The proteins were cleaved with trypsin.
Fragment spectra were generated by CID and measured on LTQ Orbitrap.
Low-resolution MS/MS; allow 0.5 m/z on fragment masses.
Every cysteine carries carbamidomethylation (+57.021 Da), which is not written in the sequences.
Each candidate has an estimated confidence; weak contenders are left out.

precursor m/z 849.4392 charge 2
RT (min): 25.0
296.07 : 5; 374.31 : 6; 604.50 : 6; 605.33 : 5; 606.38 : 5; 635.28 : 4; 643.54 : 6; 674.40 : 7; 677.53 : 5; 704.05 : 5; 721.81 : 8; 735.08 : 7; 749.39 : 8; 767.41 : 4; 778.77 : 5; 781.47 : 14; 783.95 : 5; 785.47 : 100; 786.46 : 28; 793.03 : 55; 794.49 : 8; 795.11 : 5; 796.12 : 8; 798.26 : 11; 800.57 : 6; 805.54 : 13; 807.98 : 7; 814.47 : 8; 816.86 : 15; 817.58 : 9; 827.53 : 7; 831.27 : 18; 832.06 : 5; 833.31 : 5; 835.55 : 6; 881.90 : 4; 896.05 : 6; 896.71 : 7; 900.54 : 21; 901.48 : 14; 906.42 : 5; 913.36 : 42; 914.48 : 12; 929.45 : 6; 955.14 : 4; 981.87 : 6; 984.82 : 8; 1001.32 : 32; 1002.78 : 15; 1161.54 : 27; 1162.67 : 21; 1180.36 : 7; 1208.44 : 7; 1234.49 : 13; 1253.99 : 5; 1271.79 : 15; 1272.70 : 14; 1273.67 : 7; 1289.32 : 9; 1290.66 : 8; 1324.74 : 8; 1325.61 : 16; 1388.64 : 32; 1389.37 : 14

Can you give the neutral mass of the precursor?
1696.864 Da, obtained as 2 × (m/z − 1.00728).

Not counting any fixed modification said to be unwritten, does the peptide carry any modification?
No, there is none to report.

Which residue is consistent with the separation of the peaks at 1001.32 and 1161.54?
Spacing 160.22 -> cysteine (C) with carbamidomethylation, residue mass 160.03.

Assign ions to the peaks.
374.31 y3 +AQR
785.47 y7
900.54 y8 +D
1001.32 y9 +T
1161.54 y10 +C
1289.32 y11 +Q
1388.64 y12 +V
793.03 y14^2+ +PV
798.26 b7
913.36 b8 +D
1324.74 b12
767.41 y7-H2O
781.47 b7-NH3
1208.44 b11-NH3
786.46 y7 isotope
901.48 y8 isotope
914.48 b8 isotope
1162.67 y10 isotope

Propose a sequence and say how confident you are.
IPVVQCTDPTNVAQR (prob. 99%)

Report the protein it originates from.
Serine/threonine-protein phosphatase (Tb05.45E22.710, Q57Z11), residues 487 to 501.